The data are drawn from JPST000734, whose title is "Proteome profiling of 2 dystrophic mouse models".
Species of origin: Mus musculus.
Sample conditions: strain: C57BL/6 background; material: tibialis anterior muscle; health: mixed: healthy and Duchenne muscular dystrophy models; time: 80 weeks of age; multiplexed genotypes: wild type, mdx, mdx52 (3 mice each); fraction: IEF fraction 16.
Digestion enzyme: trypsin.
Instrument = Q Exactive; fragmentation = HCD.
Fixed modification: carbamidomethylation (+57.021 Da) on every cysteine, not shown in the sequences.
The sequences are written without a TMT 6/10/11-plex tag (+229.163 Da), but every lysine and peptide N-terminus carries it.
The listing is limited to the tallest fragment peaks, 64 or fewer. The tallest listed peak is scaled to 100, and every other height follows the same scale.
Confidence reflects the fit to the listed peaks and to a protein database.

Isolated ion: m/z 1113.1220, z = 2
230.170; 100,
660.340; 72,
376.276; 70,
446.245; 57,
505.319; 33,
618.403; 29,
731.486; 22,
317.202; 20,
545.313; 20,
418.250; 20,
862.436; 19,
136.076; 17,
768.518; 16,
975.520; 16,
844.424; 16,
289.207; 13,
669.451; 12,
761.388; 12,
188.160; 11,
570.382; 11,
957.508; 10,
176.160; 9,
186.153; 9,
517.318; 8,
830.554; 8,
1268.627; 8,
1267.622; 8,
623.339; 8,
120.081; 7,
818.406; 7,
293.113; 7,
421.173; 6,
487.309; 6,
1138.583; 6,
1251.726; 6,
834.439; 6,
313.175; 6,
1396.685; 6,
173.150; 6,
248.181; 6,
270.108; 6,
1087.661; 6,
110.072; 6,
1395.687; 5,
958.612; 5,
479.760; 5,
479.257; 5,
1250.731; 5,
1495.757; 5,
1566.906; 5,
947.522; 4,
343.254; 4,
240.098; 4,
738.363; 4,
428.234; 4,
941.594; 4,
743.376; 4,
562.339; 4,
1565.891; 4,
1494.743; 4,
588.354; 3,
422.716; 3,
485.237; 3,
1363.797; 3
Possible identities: {"SEVDTTLYEQVLLEK": "99%"}
PTMs: only the fixed ones
Chemical formula: C94[13C]8H167N19[15N]2O33
Theoretical neutral mass: 2224.2244 Da
Error: +2.3 ppm
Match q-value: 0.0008
From protein: Anoctamin-10 (Ano10, Q8BH79)
Neutral mass: 2224.229 Da
Labelled peaks:
y1 376.276
y2 505.319
y3 618.403
y4 731.486
y5 830.554
y6 958.612
y7 1087.661
y9 1363.797
y11 1565.891
b1 317.202
b2 446.245
b3 545.313
b4 660.340
b5 761.388
b6 862.436
b7 975.520
b8 1138.583
b9 1267.622
b10 1395.687
b11 1494.743
y2-18 487.309
y6-17 941.594
b2-18 428.234
b5-18 743.376
b6-18 844.424
b7-18 957.508
a1 289.207
a2 418.250
a3 517.318
a6 834.439
a7 947.522
internal YE 293.113
internal YEQ 421.173
imm(Y) 136.076
intact tag 230.170
b9 iso1 1268.627
b10 iso1 1396.685
b11 iso1 1495.757
y11 iso1 1566.906